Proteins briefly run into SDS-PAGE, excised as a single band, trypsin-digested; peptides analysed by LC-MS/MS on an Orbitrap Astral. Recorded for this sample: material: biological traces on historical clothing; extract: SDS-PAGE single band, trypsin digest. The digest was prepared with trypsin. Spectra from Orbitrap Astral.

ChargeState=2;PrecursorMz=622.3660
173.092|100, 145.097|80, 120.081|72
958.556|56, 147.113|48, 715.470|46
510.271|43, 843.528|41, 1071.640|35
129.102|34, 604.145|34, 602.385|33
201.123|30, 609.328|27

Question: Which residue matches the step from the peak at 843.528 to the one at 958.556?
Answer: The interval measures 115.028 and matches aspartate (D), residue mass 115.027.

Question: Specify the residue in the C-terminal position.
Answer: Residue: lysine (K).

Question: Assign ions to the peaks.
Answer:
m/z 129.10: y1-H2O
m/z 145.10: a2
m/z 147.11: y1
m/z 173.09: b2
m/z 602.39: y5
m/z 715.47: y6
m/z 843.53: y7
m/z 958.56: y8
m/z 1071.64: y9

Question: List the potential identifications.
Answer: TALDQLTQILK
Posterior probability: 99%

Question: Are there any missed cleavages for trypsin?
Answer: No site was missed.

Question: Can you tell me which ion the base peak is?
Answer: The ion observed at m/z 173.092 is b2. It represents the first 2 residues (TA), charge 1+.

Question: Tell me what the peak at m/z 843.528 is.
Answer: m/z 843.528 is assigned as y7, that is, the last 7 residues (QLTQILK), charge 1+.

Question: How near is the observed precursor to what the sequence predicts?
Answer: Using the theoretical m/z of 622.3665, one obtains an error of -0.7 ppm.